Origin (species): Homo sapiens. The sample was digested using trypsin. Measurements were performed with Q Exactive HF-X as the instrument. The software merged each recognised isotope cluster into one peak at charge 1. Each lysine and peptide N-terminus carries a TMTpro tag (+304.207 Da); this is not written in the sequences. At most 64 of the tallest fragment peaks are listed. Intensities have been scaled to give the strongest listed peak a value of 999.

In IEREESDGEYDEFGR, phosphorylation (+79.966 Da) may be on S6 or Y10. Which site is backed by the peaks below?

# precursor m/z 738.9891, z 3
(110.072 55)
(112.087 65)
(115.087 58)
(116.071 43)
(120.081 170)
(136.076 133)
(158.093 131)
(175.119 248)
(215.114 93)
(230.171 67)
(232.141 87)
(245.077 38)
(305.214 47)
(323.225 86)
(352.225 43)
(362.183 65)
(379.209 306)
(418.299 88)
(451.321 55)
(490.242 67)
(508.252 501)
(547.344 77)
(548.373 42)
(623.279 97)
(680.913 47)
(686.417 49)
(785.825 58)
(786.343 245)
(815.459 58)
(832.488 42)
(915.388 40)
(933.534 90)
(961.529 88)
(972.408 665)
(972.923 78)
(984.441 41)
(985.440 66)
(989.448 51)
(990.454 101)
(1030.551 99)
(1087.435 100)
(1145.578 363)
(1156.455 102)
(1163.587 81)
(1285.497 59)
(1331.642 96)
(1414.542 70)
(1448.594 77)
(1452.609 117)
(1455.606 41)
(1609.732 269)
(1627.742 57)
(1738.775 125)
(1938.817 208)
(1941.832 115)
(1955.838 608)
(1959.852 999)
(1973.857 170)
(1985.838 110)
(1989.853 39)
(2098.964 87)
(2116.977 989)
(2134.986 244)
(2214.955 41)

The ions y6 at 786.343, y8 at 972.408 and y9 at 1087.435 fit S6 and not Y10. The modification is placed on S6, which gives IEREES(ph)DGEYDEFGR.

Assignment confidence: 99%
Peaks accounted for: 112.09 (imm. R-NH3) | 120.08 (imm. F) | 136.08 (imm. Y) | 158.09 (y1-NH3) | 175.12 (y1) | 215.11 (y2-NH3) | 232.14 (y2) | 245.08 (internal DE) | 305.21 (tag ion) | 352.23 (b3^2) | 362.18 (y3-NH3) | 379.21 (y3) | 418.30 (b1) | 490.24 (y4-H2O) | 508.25 (y4) | 547.34 (b2) | 623.28 (y5) | 686.42 (b3-NH3) | 785.83 (y13-H3PO4^2) | 786.34 (y6) | 815.46 (b4-NH3) | 832.49 (b4) | 915.39 (y7) | 933.53 (a5) | 961.53 (b5) | 972.41 (y8) | 1030.55 (b6-H3PO4) | 1087.44 (y9) | 1145.58 (b7-H3PO4) | 1156.46 (y10-H3PO4) | 1285.50 (y11-H3PO4) | 1331.64 (b9-H3PO4) | 1414.54 (y12-H3PO4) | 1609.73 (b11-H3PO4) | 1738.78 (b12-H3PO4) | 2214.96 (precursor)